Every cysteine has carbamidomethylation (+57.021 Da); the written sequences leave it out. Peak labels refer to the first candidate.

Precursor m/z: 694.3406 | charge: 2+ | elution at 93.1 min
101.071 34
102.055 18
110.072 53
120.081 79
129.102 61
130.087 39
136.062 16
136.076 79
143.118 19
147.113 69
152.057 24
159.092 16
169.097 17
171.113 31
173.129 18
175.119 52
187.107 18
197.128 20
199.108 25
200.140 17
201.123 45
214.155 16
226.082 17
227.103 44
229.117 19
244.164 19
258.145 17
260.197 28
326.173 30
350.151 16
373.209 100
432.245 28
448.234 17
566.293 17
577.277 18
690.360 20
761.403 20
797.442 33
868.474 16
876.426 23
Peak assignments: 175.119 (y1) | 448.234 (y3) | 577.277 (y4) | 690.360 (y5) | 761.403 (y6) | 876.426 (y7) | 171.113 (b2) | 143.118 (a2) | 200.140 (a3) | 102.055 (imm. E)
Candidates: {"LGGGPEDALEICR isolated at M+1": "highly likely, 90%"}

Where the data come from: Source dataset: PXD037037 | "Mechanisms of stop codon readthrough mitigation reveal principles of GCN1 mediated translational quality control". The study's record names Caenorhabditis elegans and Homo sapiens. The protease here was trypsin. Fragmentation by HCD; spectra measured on Q Exactive HF.